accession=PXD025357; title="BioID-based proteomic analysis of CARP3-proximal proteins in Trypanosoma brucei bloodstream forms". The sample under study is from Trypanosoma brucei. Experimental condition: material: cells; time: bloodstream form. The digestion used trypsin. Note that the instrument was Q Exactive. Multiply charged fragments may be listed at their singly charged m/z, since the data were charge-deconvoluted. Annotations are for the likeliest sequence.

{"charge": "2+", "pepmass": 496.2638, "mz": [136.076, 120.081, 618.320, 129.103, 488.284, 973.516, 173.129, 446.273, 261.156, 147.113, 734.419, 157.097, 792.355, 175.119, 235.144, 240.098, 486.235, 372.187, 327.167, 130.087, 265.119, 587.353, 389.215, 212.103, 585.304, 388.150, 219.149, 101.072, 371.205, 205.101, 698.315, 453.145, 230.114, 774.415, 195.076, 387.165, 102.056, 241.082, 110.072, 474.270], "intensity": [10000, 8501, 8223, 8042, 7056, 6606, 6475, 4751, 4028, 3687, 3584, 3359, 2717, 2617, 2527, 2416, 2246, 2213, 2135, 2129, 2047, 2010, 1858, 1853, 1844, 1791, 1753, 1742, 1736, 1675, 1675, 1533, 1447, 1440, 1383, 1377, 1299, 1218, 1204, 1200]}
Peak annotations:
147.11: y1 +K
261.16: y2 +N
389.22: y3 +Q
488.28: y4 +V
587.35: y5 +V
734.42: y6 +F
129.10: y1-H2O
130.09: y1-NH3
371.21: y3-H2O
372.19: y3-NH3
240.10: b2-H2O
241.08: b2-NH3
387.17: b3-H2O
388.15: b3-NH3
486.24: b4-H2O
585.30: b5-H2O
101.07: a1
230.11: a2
474.27: internal FVVQ
102.06: immonium E
120.08: immonium F
Best candidate: QEFVVQNK 0.99
PTMs: none; Formula: C44H70N12O14; Calculated mass: 990.5134 Da; Error: -0.4 ppm; Protein match: Heat shock protein 83 (HSP83, P12861); Position in protein: 260-267; Neutral mass: 990.513 Da